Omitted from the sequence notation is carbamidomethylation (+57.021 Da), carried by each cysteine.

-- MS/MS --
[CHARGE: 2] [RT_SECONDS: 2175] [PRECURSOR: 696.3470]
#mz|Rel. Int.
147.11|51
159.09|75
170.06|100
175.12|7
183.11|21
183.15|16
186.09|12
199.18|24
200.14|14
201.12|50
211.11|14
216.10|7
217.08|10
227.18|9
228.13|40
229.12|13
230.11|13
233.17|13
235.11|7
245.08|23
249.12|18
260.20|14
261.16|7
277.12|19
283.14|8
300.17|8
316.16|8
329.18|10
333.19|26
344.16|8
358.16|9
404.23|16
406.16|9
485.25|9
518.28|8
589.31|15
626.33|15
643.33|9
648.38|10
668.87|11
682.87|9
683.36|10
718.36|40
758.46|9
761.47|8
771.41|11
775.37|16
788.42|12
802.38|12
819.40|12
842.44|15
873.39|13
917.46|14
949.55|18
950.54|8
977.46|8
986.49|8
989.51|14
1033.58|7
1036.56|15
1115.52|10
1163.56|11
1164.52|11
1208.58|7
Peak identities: y1+ +K 147.11; y2+ +I 260.20; y6+ 771.41; y7+ +A 842.44; y8+ +F 989.51; b2+ +DL 229.12; b2-H2O+ 211.11; a2+ 201.12
Proposed sequence: DLSSFAFNSYIK
Match confidence: 99%
Alternative assignments: none close
Elemental formula: C65H94N14O20
Monoisotopic mass: 1390.6769 Da
Precursor error: +1.8 ppm
Explained intensity: 17%
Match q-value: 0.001

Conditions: Protein digestion was performed with trypsin. Fragmentation type: HCD.